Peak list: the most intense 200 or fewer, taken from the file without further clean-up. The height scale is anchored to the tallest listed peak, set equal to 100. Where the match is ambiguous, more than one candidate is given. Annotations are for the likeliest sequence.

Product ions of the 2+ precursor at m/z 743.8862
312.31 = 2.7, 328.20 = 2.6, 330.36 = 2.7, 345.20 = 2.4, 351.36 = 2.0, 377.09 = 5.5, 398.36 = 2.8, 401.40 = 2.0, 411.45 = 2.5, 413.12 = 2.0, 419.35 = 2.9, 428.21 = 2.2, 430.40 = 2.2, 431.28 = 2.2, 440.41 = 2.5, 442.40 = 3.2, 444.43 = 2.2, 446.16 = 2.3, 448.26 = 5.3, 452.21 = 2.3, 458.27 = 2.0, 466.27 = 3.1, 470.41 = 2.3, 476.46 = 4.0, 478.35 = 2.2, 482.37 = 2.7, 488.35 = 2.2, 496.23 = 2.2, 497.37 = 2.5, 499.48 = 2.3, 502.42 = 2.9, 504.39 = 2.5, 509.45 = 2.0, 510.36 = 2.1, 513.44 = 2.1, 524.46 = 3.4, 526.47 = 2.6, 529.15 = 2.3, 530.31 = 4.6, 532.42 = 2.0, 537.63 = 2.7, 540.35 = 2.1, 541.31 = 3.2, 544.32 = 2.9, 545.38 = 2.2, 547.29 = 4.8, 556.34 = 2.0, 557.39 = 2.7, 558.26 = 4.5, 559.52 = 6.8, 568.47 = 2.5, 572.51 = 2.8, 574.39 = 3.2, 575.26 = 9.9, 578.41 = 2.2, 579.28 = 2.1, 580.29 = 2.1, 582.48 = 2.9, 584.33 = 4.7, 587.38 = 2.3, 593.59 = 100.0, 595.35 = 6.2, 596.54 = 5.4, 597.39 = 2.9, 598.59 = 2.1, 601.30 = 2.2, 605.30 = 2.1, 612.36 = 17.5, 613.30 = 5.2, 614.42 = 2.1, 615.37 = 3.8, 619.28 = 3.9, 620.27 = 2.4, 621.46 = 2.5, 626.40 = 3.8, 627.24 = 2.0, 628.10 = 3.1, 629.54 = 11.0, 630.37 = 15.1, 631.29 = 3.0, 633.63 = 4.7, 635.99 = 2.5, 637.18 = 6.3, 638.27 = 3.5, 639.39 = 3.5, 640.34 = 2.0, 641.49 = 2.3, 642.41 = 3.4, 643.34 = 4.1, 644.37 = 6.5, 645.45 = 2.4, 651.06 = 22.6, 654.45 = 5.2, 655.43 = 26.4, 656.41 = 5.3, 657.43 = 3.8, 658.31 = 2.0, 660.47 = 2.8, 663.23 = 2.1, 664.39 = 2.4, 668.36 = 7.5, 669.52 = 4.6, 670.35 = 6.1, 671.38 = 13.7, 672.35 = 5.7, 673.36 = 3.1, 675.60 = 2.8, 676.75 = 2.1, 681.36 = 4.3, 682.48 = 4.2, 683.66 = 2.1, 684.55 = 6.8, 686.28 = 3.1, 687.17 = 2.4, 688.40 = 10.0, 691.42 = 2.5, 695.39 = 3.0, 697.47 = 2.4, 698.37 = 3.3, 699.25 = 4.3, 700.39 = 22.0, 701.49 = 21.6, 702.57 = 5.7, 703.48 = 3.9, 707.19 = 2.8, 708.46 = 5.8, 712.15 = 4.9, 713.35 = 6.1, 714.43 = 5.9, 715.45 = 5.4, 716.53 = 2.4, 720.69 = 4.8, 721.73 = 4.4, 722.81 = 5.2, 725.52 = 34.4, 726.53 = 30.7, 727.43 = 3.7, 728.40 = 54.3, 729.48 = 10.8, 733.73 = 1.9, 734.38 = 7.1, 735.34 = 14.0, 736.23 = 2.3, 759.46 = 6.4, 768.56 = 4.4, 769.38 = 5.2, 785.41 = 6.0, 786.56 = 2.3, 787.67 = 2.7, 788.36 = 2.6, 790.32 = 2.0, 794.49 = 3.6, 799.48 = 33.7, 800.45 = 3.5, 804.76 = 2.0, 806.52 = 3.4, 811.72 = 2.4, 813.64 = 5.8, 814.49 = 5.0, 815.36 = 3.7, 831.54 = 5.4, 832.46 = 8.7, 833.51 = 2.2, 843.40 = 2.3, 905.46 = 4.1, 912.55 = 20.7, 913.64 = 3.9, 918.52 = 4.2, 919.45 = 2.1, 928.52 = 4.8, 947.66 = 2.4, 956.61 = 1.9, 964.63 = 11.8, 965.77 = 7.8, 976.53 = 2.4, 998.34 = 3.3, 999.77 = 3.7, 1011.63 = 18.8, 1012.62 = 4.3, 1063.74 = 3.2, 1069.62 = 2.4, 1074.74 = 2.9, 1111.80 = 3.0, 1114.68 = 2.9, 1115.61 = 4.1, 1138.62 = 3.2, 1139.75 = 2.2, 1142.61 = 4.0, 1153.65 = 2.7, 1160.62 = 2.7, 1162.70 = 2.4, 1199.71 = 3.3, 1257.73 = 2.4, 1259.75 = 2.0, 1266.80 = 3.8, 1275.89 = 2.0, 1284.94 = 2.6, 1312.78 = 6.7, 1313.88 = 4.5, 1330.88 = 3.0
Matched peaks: y_6 at 728.40, y_7 +A at 799.48, y_8 +L at 912.55, y_9 +V at 1011.63, b_5 at 575.26, b_6 +L at 688.40, b_7 +A at 759.46, b_10 +PEE at 1114.68, b_12 +PT at 1312.78, b_4-H2O at 458.27, b_5-NH3 at 558.26, b_6-NH3 at 671.38, b_6-NH3 M+1 at 672.35, y_6 M+1 at 729.48, y_7 M+1 at 800.45, y_8 M+1 at 913.64, y_9 M+1 at 1012.62, b_12 M+1 at 1313.88
Potential peptides:
1) FDNVVLAPEEPTR - very strong, 98%
Molecular formula: C66H103N17O22
Error: +7.7 ppm
Matched intensity: 19%
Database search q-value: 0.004
Neutral mass: 1485.758 Da
Stretches of unproven order: F1-V4, P8-E10, P11-T12

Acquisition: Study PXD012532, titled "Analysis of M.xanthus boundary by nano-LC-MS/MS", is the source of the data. Organism(s): Myxococcus xanthus DK 1622. Experimental condition: strain: DK1622; material: colony cells from interaction zone; medium: CTT agar (1.5%); pairing: wild type with wild type (non-boundary); genotype: wild type. Enzyme used for proteolysis: trypsin. The instrument in this experiment was LTQ Orbitrap Velos; ions were fragmented by CID. The fragment scans are low resolution (about ±0.5 m/z).